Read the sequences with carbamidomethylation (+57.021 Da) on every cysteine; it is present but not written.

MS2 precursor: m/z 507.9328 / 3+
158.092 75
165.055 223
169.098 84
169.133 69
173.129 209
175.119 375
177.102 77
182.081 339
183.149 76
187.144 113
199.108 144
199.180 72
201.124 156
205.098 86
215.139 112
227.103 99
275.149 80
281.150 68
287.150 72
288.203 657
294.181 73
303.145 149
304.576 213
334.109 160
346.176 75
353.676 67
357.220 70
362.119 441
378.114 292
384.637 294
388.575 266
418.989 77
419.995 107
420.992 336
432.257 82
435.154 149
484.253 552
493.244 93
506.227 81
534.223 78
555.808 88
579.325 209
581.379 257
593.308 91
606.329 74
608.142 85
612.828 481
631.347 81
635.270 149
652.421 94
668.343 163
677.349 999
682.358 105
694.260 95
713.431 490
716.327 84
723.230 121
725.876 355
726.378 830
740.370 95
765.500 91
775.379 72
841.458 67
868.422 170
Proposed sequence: APENFRLDFAVSR
Probability correct: 0.99
Modified residues: none
Elemental formula: C68H104N20O20
Precursor mass error: +2.0 ppm
Share of listed intensity explained: 28%
Cleavages seen: 7 of 12
Residues the ladder does not order: F5-D8, A10-S12
Peak labels:
y11++ 677.349
y12+++ 484.253
y10++ 612.828
y1 175.119
y12++ 725.876
y5 579.325
y11-H2O++ 668.343
y9++ 555.808
b2 169.098
y4 432.257
y1-NH3 158.092

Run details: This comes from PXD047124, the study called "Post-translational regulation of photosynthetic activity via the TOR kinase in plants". Species: Nicotiana benthamiana. Conditions of this sample: material: leaf; treatment: AZD-8055 (TOR inhibitor); dose: 10 µM. The peptides come from proteins digested with trypsin. Instrument and fragmentation method: Q Exactive, HCD.